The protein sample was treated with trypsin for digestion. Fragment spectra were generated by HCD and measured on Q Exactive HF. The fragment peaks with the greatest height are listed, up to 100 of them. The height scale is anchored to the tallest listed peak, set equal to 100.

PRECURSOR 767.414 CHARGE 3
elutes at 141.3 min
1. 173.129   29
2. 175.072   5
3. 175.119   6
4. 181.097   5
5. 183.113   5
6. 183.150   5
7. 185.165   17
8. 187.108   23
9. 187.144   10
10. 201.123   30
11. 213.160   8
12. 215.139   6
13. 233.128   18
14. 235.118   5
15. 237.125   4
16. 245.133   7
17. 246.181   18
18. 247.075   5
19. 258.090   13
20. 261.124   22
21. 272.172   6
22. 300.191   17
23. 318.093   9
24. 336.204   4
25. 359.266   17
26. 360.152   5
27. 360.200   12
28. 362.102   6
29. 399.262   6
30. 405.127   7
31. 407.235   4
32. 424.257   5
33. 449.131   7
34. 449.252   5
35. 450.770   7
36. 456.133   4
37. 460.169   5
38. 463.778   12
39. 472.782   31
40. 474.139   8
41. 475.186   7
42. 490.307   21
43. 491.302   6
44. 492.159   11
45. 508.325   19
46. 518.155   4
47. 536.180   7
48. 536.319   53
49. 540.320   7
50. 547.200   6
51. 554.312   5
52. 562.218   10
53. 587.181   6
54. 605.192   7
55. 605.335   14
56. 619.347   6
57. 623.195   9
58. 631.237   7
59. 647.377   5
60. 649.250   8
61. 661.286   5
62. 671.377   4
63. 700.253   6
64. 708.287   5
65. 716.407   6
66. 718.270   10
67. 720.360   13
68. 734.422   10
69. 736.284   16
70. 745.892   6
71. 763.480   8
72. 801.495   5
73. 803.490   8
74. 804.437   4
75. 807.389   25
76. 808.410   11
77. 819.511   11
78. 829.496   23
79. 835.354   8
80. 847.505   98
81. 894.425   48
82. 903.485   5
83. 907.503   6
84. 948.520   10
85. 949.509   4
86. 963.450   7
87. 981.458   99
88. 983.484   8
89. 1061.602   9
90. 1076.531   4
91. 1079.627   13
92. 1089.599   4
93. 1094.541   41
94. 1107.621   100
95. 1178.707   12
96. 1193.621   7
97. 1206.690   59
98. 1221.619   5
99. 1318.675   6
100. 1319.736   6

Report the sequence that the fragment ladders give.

Precursor m/z 767.414 at 3+ works out to 2299.220 Da neutral mass.

y ladder (C-terminus first), start = water + proton (19.018):
y2 246.181: +227.163 = perhaps K + V (order unknown)
y3 359.266: +113.085 = L/I
y4 490.307: +131.041 = M
y5 605.335: +115.028 = D
y6 720.360: +115.025 = D
y7 807.389: +87.029 = S
y8 894.425: +87.036 = S
y9 981.458: +87.033 = S
y10 1094.541: +113.083 = L/I
Interval from the last y ion to the full peptide (MH+): 1205.69 = a stretch that the mass alone does not identify

Here is the b series, read from the N-terminus and starting from a proton (1.007):
b2 201.123: +200.116 = perhaps L/I + S, or T + V (order unknown)
b3 300.191: +99.068 = V
b4 399.262: +99.071 = V
b5 536.319: +137.057 = H
b7 734.422: +198.103 = perhaps P + T (order unknown)
b8 847.505: +113.083 = L/I
b10 1107.621: +260.116 = perhaps L/I + M(+15.99), or P + Y (order unknown)
b11 1206.690: +99.069 = V

Reading, N- to C-terminus: [200.116]VVH[198.103]L[260.116]VLSSSDDML[227.163] (unresolved stretches are given as masses). I and L are not distinguished.

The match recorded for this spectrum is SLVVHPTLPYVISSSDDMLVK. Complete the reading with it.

Gap 200.116 -> SL (200.116)
Gap 198.103 -> PT (198.100)
Gap 260.116 -> PY (260.116)
Gap 227.163 -> VK (227.163)
Calculated mass 2299.213 Da; observed 2299.220 Da.

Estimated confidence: very strong, 99%
Peak assignments:
173.129	a2
175.072	int SS
183.113	b2-18
185.165	int LV-28
187.144	int TL-28
201.123	b2
213.160	int LV
215.139	int TL
233.128	int PY-28
235.118	int HP
245.133	int ML
246.181	y2
247.075	int DM
261.124	int PY
300.191	b3
318.093	int SDD
336.204	int VVH
359.266	y3
362.102	int DDM
399.262	b4
405.127	int SSDD
424.257	b8(2+)
449.131	int SDDM
449.252	int HPTL
463.778	b9-18(2+)
472.782	b9(2+)
475.186	int DDML
490.307	y4
508.325	a5
536.319	b5
554.312	b10(2+)
605.335	y5
671.377	int PTLPYV
716.407	b7-18
720.360	y6
734.422	b7
807.389	y7
819.511	a8
829.496	b8-18
847.505	b8
894.425	y8
963.450	y9-18
981.458	y9
1076.531	y10-18
1079.627	a10
1094.541	y10
1107.621	b10
1206.690	b11